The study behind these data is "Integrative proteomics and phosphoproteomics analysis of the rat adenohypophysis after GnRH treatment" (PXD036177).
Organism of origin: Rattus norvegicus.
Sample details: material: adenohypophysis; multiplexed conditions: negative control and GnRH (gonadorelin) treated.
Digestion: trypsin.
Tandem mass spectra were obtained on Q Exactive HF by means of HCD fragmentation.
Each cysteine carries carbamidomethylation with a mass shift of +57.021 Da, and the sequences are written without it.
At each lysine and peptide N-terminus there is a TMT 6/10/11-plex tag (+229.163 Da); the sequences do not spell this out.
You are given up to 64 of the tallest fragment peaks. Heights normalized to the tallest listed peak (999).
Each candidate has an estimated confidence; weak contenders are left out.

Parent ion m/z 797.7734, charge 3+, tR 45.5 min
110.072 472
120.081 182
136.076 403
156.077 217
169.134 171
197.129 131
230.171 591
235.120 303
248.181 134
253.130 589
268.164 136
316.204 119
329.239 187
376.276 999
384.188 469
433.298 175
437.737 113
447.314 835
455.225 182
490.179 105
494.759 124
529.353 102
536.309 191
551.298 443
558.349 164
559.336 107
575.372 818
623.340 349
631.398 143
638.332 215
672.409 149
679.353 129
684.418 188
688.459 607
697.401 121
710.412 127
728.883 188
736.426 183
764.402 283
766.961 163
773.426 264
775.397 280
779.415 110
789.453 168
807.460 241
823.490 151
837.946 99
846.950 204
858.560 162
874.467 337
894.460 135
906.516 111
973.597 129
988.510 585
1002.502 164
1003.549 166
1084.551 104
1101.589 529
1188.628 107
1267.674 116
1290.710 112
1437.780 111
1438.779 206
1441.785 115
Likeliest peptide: LQGSCVNISTEDGLLQAK
Probability correct: 0.99
PTMs: only the fixed ones | Molecular formula: C96[13C]8H177N25[15N]2O34S | Cleavages seen: 11 of 17 | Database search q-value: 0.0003 | Organism: Rattus norvegicus | Precursor neutral mass: 2390.298 Da
Ion assignments:
110.072 472 unknown
120.081 182 unknown
136.076 403 unknown
156.077 217 unknown
169.134 171 unknown
197.129 131 unknown
230.171 591 intact tag
235.120 303 unknown
248.181 134 unknown
253.130 589 unknown
268.164 136 unknown
316.204 119 unknown
329.239 187 unknown
376.276 999 y1
384.188 469 unknown
433.298 175 unknown
437.737 113 unknown
447.314 835 y2
455.225 182 unknown
490.179 105 unknown
494.759 124 unknown
529.353 102 unknown
536.309 191 unknown
551.298 443 unknown
558.349 164 y3-17
559.336 107 unknown
575.372 818 y3
623.340 349 unknown
631.398 143 unknown
638.332 215 unknown
672.409 149 unknown
679.353 129 unknown
684.418 188 unknown
688.459 607 y4
697.401 121 unknown
710.412 127 unknown
728.883 188 unknown
736.426 183 unknown
764.402 283 unknown
766.961 163 unknown
773.426 264 unknown
775.397 280 b5
779.415 110 unknown
789.453 168 unknown
807.460 241 unknown
823.490 151 unknown
837.946 99 unknown
846.950 204 unknown
858.560 162 y6
874.467 337 b6
894.460 135 unknown
906.516 111 unknown
973.597 129 y7
988.510 585 b7
1002.502 164 unknown
1003.549 166 unknown
1084.551 104 unknown
1101.589 529 b8
1188.628 107 b9
1267.674 116 unknown
1290.710 112 y10
1437.780 111 unknown
1438.779 206 unknown
1441.785 115 unknown